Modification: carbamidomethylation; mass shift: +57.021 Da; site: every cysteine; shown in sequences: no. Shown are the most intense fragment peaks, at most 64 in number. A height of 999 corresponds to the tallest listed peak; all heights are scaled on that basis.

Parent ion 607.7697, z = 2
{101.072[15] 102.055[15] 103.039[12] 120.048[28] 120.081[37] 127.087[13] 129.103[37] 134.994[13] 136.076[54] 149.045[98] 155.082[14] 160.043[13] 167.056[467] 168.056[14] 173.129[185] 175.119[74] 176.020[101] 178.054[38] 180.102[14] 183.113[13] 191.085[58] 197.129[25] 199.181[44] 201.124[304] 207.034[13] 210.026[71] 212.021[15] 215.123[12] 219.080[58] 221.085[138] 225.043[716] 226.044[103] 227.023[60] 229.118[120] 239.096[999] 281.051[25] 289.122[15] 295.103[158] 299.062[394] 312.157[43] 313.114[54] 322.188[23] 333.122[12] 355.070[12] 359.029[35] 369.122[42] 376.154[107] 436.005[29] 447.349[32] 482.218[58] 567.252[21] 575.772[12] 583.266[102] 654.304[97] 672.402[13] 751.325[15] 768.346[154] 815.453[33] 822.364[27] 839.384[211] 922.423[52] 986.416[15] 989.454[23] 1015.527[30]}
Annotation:
175.119 → y1
322.188 → y2
482.218 → y3
583.266 → y4
654.304 → y5
768.346 → y6
839.384 → y7
986.416 → y8
229.118 → b2
376.154 → b3
751.325 → y6-17
822.364 → y7-17
922.423 → y8-64
312.157 → b3-64
201.124 → a2
575.772 → precursor-64^2+
333.122 → M(+15.99)AN internal
120.081 → immonium F
Best candidate: DLM(+15.99)ANATCFR
How sure: secure, 99%
Alternatives: nothing close
Modifications: oxidation on M3
Elemental formula: C49H79N15O17S2
Calculated mass: 1213.5220 Da
Precursor mass error: +2.4 ppm
Protein: Isoform A of Protein SON (SON, P18583-2)
Observed mass: 1213.525 Da

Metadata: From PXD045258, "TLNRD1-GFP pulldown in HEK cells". This one is from Homo sapiens. The protease here was trypsin. Mass spectrometer: Orbitrap Fusion Lumos. Fragmentation method: HCD.